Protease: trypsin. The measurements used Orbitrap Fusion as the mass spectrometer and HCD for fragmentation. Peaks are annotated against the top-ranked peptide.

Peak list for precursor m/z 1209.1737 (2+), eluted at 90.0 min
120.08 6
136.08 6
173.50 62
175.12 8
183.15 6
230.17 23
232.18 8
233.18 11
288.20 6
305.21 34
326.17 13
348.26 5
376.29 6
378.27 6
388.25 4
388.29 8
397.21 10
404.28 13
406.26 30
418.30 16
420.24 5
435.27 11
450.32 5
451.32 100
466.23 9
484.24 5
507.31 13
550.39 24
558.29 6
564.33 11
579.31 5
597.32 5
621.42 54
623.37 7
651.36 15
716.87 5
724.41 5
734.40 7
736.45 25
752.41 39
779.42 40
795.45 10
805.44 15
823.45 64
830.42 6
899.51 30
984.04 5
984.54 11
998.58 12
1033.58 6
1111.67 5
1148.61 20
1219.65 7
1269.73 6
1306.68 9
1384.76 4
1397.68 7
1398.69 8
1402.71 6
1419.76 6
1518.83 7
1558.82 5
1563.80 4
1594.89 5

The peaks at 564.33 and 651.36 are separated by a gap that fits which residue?
A residue mass of 87.03, that of serine (S), matches the observed gap of 87.03.

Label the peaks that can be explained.
451.32 y1, 550.39 y2, 621.42 y3, 736.45 y4, 899.51 y5, 998.58 y6, 1111.67 y7, 1269.73 y9, 1384.76 y10, 1594.89 y12, 406.26 b1, 507.31 b2, 564.33 b3, 651.36 b4, 752.41 b5, 823.45 b6, 1033.58 b8, 1148.61 b9, 1219.65 b10, 1306.68 b11, 1419.76 b12, 1518.83 b13, 734.40 b5-H2O, 805.44 b6-H2O, 378.27 a1, 623.37 a4, 724.41 a5, 795.45 a6, 326.17 internal-PLD, 397.21 internal-APLD, 484.24 internal-PLDAS, 597.32 internal-PLDASL, 136.08 Y immonium, 305.21 intact tag

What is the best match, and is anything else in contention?
(tmtpro)-TTGSTAPLDASLVYDAVK(tmtpro)
How sure: 99%
Other possibilities: none

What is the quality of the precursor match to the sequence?
A theoretical m/z of 1209.1746 puts the error at -0.7 ppm.

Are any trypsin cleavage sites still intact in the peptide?
Missed sites: 0.

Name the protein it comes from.
C-Jun-amino-terminal kinase-interacting protein 2 (Mapk8ip2, G3V9M2), residues 504 to 521.

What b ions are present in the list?
b1, b2, b3, b4, b5, b6, b8, b9, b10, b11, b12 and b13.